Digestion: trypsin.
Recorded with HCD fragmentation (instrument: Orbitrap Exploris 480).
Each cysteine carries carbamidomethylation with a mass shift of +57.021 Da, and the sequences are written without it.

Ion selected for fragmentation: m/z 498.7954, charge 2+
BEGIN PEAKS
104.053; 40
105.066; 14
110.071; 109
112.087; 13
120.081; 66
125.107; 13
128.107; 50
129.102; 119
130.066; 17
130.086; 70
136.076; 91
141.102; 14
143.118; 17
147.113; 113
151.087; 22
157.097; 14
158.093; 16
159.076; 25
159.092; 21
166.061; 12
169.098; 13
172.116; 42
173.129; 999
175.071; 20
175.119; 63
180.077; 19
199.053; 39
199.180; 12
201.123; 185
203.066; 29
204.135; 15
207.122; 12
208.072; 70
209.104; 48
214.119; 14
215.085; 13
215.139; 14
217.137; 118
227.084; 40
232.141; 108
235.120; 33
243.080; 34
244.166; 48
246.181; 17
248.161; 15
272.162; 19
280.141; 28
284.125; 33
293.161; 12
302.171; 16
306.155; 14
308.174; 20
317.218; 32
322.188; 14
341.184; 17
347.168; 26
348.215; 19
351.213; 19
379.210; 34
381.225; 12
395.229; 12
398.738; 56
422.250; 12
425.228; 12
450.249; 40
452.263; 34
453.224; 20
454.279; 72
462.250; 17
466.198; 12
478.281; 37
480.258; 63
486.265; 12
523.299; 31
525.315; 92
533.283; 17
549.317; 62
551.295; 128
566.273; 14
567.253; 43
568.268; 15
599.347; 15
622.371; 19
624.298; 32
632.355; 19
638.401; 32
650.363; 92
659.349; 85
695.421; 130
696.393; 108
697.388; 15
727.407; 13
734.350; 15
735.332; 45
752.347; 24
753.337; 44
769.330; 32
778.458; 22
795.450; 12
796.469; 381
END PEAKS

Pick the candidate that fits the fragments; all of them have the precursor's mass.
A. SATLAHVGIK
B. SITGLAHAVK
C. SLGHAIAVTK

Answer: B (SITGLAHAVK). Looking at matched b and y ions, we get 3 for A, 12 for B and 6 for C.

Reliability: 99%
Assigned peaks:
110.071: immonium H
129.102: y1-H2O
130.086: y1-NH3
147.113: y1
159.076: internal-TG
173.129: a2
201.123: b2
209.104: internal-AH
215.139: internal-IT
246.181: y2
272.162: internal-ITG
280.141: internal-AHA
302.171: b3
308.174: internal-HAV
317.218: y3
322.188: internal-LAH
341.184: b4-H2O
348.215: y7^2+
379.210: internal-GLAH
398.738: y8^2+
454.279: y4
525.315: y5
638.401: y6
695.421: y7
778.458: y8-H2O
796.469: y8
Probable co-eluting peptide: DSVFAPHPK, 2+, precursor 499.26. Ions: b2 203.066, y2 244.166, y3 381.225, y4 478.281, y5 549.317, y7 795.450